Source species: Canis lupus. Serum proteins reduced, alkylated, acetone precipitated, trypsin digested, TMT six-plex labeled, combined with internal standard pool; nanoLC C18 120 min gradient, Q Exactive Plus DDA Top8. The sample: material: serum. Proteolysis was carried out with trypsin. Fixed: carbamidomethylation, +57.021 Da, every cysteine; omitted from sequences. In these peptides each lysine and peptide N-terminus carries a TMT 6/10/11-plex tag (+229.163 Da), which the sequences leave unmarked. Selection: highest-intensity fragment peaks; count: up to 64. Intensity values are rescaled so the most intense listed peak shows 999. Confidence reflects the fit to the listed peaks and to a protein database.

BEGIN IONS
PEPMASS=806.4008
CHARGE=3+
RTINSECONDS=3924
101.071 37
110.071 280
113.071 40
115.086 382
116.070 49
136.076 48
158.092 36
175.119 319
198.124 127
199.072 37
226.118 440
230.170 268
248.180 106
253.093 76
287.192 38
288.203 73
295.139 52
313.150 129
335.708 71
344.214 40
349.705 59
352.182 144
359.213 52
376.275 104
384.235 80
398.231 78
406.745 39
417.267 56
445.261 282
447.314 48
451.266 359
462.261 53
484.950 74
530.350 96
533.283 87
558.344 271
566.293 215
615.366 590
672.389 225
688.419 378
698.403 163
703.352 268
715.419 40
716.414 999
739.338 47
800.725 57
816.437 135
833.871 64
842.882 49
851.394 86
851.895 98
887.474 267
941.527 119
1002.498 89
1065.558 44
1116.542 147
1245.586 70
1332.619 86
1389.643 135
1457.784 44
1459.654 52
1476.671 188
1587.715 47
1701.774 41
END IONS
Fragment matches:
175.119	y1
288.203	y2
451.266	y3
566.293	y4
703.352	y5
352.182	y5 2+
816.437	y6
887.474	y7
1002.498	y8
1116.542	y9
1245.586	y10
1332.619	y11
1389.643	y12
1476.671	y13
1701.774	y15
851.394	y15 2+
287.192	b1
344.214	b2
445.261	b3
558.344	b4
615.366	b5
716.414	b6
941.527	b8
158.092	y1-NH3
1459.654	y13-NH3
1587.715	y14-NH3
842.882	y15-NH3 2+
698.403	b6-H2O
417.267	a3
530.350	a4
688.419	a6
800.725	precursor-NH3 3+
198.124	int(PQ-CO)
226.118	int(PQ)
253.093	int(HD)
295.139	int(PQS-H2O)
313.150	int(PQS)
101.071	Q immonium
110.071	H immonium
136.076	Y immonium
230.170	cleaved tag
851.895	y15 2+ isotope
Possible peptides:
* GGTLGTPQSGSENDALHDYLR [0.99]
Mods: only the fixed ones; Monoisotopic mass: 2416.1822 Da; Mass error: -0.7 ppm; Bond coverage: 19 of 20; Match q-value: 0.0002; Species: Canis lupus; Observed mass: 2416.181 Da